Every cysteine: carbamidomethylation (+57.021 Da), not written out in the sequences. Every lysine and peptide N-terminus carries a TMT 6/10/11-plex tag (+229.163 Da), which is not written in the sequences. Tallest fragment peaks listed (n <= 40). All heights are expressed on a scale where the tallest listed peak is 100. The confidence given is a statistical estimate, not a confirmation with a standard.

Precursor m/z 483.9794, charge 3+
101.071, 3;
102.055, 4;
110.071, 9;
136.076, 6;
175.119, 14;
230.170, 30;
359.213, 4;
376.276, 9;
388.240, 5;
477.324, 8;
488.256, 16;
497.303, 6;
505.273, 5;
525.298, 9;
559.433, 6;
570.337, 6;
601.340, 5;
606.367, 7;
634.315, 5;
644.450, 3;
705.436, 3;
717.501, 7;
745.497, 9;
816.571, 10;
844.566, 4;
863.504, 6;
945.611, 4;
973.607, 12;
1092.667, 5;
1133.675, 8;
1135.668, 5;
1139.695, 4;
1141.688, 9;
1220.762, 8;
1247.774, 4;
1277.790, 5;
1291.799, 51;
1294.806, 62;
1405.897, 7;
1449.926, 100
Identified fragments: y1 (376.276), y2 (477.324), y3 (606.367), y4 (705.436), y6 (863.504), b2 (644.450), b3 (745.497), b4 (844.566), b5 (973.607), a1 (559.433), a3 (717.501), a4 (816.571), a5 (945.611), precursor (1449.926), E immonium (102.055), whole tag (230.170)
Best candidate: KGTVETK
Estimated probability: 0.99
Modified residues: only the fixed ones
Chemical formula: C56[13C]12H119N12[15N]3O18
Calculated mass: 1448.9171 Da
Error: -0.5 ppm
Explained intensity: 46%
Protein: Collagen alpha-1(XVII) chain (COL17A1, Q9UMD9)
Organism: Homo sapiens
Stretches of unproven order: none

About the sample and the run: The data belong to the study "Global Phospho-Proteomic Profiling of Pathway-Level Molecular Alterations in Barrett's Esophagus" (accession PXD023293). Taxonomy: Homo sapiens. Sample details: material: esophageal biopsy; multiplexed: Barrett's esophagus, paired adjacent normal and non-Barrett's control biopsies. Digestion of the proteins employed trypsin. Instrument | Q Exactive HF-X. The peak lists were processed by MaxQuant, which moves fragments of known charge to their 1+ m/z.